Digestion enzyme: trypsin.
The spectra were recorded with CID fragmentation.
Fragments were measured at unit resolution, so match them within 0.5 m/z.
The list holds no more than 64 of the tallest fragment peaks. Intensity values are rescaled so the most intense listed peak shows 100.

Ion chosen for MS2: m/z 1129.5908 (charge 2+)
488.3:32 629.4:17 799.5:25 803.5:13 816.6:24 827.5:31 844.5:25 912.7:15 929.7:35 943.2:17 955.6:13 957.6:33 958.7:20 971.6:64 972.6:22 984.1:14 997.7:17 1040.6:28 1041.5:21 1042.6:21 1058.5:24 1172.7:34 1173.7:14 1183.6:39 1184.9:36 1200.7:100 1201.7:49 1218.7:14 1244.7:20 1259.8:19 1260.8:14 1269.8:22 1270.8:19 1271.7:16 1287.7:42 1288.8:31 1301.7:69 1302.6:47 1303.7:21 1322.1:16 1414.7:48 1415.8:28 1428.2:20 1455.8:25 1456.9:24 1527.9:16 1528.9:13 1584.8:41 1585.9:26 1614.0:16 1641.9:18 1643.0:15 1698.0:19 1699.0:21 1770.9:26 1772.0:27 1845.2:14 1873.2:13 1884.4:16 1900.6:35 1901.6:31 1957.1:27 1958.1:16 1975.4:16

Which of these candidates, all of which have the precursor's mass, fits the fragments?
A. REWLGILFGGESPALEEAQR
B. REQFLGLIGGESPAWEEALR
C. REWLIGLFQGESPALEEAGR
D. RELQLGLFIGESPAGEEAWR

Answer: B (REQFLGLIGGESPAWEEALR). The number of matched b and y ions is 4 for A, 19 for B, 6 for C and 4 for D.

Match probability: 99%
Marked peaks:
488.3: y4
803.5: y6
827.5: b7-NH3
844.5: b7
957.6: b8
958.7: b8 M+1
971.6: y8
972.6: y8 M+1
997.7: b9-NH3
1040.6: y9-H2O
1042.6: b19++ or y19-H2O++
1058.5: y9
1200.7: b11
1201.7: b11 M+1
1244.7: y11
1259.8: a12
1269.8: b12-H2O
1270.8: b12-H2O M+1
1287.7: b12
1288.8: b12 M+1
1301.7: y12
1302.6: y12 M+1
1414.7: y13
1415.8: y13 M+1
1455.8: b14
1456.9: b14 M+1
1527.9: y14
1528.9: y14 M+1
1584.8: y15
1585.9: y15 M+1
1641.9: b15
1643.0: b15 M+1
1698.0: y16
1699.0: y16 M+1
1770.9: b16
1772.0: b16 M+1